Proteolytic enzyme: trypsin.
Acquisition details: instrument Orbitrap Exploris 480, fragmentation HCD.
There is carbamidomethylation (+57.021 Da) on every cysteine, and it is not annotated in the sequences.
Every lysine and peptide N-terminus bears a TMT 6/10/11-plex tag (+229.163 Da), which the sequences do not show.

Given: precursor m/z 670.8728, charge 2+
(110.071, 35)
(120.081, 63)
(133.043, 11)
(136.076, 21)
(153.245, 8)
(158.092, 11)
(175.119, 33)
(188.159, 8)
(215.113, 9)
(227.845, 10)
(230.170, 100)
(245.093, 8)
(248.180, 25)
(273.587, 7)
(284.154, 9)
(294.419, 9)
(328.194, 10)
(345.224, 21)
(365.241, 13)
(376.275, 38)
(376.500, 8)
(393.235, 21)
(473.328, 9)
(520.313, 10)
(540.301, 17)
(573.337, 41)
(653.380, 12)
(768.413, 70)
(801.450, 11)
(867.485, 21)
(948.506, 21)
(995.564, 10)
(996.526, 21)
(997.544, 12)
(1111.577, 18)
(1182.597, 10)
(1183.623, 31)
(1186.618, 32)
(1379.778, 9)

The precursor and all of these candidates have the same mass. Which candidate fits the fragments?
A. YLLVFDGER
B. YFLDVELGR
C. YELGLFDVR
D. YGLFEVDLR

The answer is B, YFLDVELGR.

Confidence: secure, 99%
Marked peaks:
175.12,y1
345.22,y3
573.34,y5
801.45,y7
948.51,y8
393.24,b1
540.30,b2
653.38,b3
768.41,b4
867.49,b5
996.53,b6
158.09,y1-NH3
215.11,y2-NH3
328.19,y3-NH3
365.24,a1
120.08,imm F
136.08,imm Y
230.17,intact tag